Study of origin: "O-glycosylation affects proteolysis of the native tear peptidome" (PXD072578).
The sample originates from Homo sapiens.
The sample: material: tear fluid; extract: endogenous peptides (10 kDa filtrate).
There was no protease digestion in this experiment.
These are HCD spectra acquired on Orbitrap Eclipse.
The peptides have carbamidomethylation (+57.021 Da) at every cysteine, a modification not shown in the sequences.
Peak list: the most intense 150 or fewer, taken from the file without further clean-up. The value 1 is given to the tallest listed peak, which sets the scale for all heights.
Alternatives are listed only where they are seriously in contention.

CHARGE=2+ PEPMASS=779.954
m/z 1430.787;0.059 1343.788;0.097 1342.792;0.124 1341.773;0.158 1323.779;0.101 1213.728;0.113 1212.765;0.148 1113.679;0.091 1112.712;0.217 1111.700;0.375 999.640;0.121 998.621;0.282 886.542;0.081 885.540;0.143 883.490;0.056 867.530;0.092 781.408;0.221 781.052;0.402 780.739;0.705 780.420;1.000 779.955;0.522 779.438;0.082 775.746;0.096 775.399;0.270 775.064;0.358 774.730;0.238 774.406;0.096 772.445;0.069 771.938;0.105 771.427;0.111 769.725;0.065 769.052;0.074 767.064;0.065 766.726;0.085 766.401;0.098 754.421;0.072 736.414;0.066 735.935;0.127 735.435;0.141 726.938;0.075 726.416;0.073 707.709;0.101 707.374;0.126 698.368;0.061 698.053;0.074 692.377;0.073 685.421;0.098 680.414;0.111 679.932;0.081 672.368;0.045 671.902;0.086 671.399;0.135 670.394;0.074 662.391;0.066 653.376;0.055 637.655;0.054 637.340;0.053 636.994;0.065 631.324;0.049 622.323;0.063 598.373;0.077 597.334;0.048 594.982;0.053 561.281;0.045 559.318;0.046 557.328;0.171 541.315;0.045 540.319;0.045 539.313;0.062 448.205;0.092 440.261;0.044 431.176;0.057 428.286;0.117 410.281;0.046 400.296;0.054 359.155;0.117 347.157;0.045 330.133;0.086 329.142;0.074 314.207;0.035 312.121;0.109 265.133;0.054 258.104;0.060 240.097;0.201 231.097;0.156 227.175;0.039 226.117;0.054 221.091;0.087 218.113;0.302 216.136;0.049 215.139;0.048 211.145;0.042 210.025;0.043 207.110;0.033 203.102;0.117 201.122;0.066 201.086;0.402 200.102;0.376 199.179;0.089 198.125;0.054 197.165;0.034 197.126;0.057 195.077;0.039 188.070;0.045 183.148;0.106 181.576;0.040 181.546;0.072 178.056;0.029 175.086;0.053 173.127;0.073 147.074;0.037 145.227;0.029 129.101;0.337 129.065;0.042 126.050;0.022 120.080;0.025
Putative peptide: KSIVEKSILLTEQA (secure, 99%)
Modifications: none
Monoisotopic mass: 1557.8978 Da
Intensity explained: 38%
Backbone bonds with an ion: 11 of 13
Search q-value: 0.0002
From protein: Extracellular glycoprotein lacritin (LACRT, Q9GZZ8)
Protein positions: 85-98
Taxon: Homo sapiens
Order taken from the database: I3-V4, S7-I8
Assignments:
m/z 198.125: b(2)-H2O
m/z 200.102: y(2)-H2O
m/z 201.086: y(2)-NH3
m/z 216.136: b(2)
m/z 218.113: y(2)
m/z 314.207: int SIL
m/z 329.142: y(3)-H2O
m/z 330.133: y(3)-NH3
m/z 347.157: y(3)
m/z 359.155: int TEQ
m/z 410.281: b(4)-H2O
m/z 428.286: b(4)
m/z 431.176: y(4)-NH3
m/z 448.205: y(4)
m/z 539.313: b(5)-H2O
m/z 540.319: b(5)-H2O 13C
m/z 557.328: b(5)
m/z 561.281: y(5)
m/z 598.373: b(11)-NH3++
m/z 662.391: b(12)-H2O++
m/z 671.399: b(12)++
m/z 671.902: b(12)++ 13C
m/z 685.421: b(6)
m/z 726.416: b(13)-H2O++
m/z 735.435: b(13)++
m/z 735.935: b(13)++ 13C
m/z 771.427: precursor-NH3++
m/z 779.955: precursor++
m/z 867.530: b(8)-H2O
m/z 885.540: b(8)
m/z 886.542: b(8) 13C
m/z 998.621: b(9)
m/z 1111.700: b(10)
m/z 1112.712: b(10) 13C
m/z 1212.765: b(11)
m/z 1323.779: b(12)-H2O
m/z 1341.773: b(12)
m/z 1430.787: y(13)